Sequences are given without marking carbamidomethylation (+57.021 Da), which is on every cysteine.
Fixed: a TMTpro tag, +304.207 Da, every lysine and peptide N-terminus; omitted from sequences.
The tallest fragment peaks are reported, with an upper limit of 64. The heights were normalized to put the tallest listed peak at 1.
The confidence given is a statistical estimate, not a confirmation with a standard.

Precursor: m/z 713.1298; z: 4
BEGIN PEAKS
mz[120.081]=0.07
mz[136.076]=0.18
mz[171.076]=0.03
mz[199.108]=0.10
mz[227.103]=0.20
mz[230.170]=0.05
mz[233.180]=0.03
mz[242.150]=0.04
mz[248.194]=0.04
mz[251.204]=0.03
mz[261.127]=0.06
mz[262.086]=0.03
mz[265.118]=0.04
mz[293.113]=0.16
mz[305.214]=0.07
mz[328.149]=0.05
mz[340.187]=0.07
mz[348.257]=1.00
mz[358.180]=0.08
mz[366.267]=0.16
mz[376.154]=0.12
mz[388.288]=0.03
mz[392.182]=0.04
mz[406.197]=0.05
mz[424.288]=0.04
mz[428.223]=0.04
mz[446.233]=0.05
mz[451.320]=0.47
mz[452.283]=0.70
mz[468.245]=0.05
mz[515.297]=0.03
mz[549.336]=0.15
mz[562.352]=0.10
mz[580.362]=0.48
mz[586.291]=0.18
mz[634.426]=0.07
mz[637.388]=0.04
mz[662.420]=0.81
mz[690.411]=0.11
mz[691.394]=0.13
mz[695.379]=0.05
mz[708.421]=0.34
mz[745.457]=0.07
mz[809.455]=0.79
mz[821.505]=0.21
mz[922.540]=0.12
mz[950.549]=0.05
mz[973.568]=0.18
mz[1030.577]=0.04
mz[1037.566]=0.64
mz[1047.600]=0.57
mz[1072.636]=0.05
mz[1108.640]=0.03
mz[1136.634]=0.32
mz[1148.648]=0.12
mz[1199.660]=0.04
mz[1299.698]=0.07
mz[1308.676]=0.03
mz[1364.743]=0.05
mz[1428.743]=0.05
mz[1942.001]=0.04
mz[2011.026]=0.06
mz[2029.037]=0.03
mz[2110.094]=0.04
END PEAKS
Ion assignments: 451.32 is y_1; 580.36 is y_2; 708.42 is y_3; 821.51 is y_4; 950.55 is y_5; 1047.60 is y_6; 1148.65 is y_7; 1308.68 is y_8; 452.28 is b_1; 549.34 is b_2; 662.42 is b_3; 809.46 is b_4; 922.54 is b_5; 1037.57 is b_6; 1136.63 is b_7; 1299.70 is b_8; 1428.74 is b_9; 562.35 is y_2-H2O; 690.41 is y_3-H2O; 691.39 is y_3-NH3; 1030.58 is y_6-NH3; 515.30 is y_6-H2O(2+); 745.46 is b_4-CH4SO; 973.57 is b_6-CH4SO; 1072.64 is b_7-CH4SO; 1364.74 is b_9-CH4SO; 424.29 is a_1; 634.43 is a_3; 1108.64 is a_7; 199.11 is TP internal; 227.10 is PE internal; 242.15 is LQ internal; 261.13 is LM[Oxidation] internal; 262.09 is CT internal; 265.12 is YE-CO internal; 293.11 is YE internal; 328.15 is TPE internal; 340.19 is PEL internal; 358.18 is PLM[Oxidation] internal; 376.15 is M[Oxidation]LD internal; 392.18 is VYE internal; 406.20 is YEL internal; 468.25 is PELQ internal; 586.29 is PLM[Oxidation]LD internal; 120.08 is imm. F; 136.08 is imm. Y; 305.21 is tag ion
Peptide: FPLM[Oxidation]LDVYELCTPELQEK - 99%
PTMs: oxidation on M4 | Backbone bonds with an ion: 17 of 17 | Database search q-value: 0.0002 | Taxon: Rattus norvegicus | Observed mass: 2848.490 Da | Stretches of unproven order: none

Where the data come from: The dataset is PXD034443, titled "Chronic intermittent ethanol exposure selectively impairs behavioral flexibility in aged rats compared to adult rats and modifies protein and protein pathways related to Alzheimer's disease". Sample from Rattus norvegicus. The sample: material: hippocampus; time: aged (70 weeks old at start); tmt mix: ethanol gavage and water gavage rats; fraction: 9. The digesting enzyme was trypsin. Run on Q Exactive HF.